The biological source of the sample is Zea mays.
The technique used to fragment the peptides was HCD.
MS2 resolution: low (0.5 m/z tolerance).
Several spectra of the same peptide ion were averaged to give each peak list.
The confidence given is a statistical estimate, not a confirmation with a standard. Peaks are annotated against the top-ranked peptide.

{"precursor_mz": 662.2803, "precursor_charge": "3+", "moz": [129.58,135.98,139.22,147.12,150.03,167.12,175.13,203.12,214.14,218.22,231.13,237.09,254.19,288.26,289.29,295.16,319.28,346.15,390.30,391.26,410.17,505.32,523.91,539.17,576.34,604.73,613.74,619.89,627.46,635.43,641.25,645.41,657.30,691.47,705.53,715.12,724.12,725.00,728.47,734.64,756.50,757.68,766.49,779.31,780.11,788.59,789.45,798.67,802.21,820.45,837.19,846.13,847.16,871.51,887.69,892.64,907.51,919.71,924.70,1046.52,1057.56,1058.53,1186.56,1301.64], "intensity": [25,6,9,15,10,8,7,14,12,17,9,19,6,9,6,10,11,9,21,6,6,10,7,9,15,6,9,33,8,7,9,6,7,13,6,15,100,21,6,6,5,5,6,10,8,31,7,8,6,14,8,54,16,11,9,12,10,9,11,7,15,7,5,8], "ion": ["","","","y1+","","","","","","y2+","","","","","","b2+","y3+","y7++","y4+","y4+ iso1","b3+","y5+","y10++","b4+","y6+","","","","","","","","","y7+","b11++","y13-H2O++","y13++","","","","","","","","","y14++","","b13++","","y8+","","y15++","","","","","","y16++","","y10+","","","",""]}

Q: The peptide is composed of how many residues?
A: Number of residues: 17.

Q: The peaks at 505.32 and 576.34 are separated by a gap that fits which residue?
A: That is a gap of 71.02, so it matches alanine (A) (residue mass 71.04).

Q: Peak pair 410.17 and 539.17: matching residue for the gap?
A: Here the gap is 129.00, a match for glutamate (E) with its residue mass of 129.04.

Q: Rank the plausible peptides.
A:
#1 M(+15.99)M(+15.99)DEPRFPEEDADATAK (99%)

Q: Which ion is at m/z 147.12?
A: The peak at m/z 147.12 is y1+: the last residue (K), charge 1+.

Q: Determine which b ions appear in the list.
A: b2, b3, b4, b11 and b13.

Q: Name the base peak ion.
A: m/z 724.12 is identified as y13++, representing the last 13 residues (PRFPEEDADATAK), charge 2+.

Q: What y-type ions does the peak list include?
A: y1, y2, y3, y4, y5, y6, y7, y8, y10, y13, y14, y15 and y16.